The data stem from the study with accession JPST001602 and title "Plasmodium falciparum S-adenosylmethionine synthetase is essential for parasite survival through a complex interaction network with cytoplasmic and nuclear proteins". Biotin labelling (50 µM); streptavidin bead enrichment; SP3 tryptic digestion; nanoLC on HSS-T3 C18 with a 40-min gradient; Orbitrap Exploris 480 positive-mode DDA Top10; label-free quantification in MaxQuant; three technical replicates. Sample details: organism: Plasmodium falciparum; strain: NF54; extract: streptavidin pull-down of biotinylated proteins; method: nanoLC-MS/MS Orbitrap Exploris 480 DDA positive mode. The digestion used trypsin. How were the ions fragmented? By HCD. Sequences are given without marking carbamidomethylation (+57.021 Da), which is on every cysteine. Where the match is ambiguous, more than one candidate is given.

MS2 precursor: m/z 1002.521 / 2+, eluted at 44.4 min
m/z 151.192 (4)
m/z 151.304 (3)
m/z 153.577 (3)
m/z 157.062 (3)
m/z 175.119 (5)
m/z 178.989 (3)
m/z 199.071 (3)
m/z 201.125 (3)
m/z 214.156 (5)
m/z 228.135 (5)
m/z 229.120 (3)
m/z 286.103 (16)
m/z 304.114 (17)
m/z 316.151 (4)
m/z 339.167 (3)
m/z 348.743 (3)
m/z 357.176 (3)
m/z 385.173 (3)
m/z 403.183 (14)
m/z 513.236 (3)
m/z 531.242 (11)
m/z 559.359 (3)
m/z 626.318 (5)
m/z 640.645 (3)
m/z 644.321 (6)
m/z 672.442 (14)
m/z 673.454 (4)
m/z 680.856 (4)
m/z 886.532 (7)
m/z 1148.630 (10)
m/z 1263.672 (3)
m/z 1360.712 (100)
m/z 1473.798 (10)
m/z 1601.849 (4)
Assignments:
157.062 → b2-H2O
175.119 → y1
201.125 → int. EV-CO
228.135 → int. VQ
229.120 → int. EV
286.103 → b3-H2O
304.114 → b3
316.151 → int. SEV
339.167 → int. EVQ-H2O
357.176 → int. EVQ
385.173 → b4-H2O
403.183 → b4
513.236 → b5-H2O
531.242 → b5
559.359 → y5
626.318 → b6-H2O
644.321 → b6
672.442 → y6
680.856 → y12²⁺
886.532 → y8
1148.630 → y10
1263.672 → y11
1360.712 → y12
1473.798 → y13
1601.849 → y14
Assignment: SSEVQIPDFDVDLGTILR
Confidence in the match: confident, 99%
Could also be: n/a
Modified residues: none; Molecular formula: C88H142N22O31; Matched intensity: 89%; Bonds covered: 10 of 17